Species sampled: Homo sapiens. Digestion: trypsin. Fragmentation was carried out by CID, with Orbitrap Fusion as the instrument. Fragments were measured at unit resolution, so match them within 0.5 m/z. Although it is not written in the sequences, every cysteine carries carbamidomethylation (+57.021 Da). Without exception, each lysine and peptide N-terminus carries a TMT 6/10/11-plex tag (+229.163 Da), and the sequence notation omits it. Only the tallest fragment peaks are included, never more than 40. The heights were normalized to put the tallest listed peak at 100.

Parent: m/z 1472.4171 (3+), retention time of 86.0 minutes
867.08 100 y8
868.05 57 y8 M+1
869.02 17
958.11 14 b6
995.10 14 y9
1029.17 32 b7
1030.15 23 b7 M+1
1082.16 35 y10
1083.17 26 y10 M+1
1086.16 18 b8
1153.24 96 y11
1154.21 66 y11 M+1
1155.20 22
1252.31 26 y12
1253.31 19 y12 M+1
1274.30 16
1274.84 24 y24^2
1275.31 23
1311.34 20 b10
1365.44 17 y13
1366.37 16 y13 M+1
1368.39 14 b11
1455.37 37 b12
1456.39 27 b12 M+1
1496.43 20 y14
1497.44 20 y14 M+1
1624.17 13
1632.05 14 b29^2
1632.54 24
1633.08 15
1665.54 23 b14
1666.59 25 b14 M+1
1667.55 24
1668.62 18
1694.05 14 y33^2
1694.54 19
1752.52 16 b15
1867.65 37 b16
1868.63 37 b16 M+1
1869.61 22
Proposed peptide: YTLSYTAGPQGSPLSDPDVQITGNNIMLVASQPALQGPER
ID confidence: very likely, 90%
Elemental formula: C190[13C]4H309N50[15N]O64S | Monoisotopic mass: 4414.2318 Da | Precursor error: -0.5 ppm | Measured neutral mass: 4414.229 Da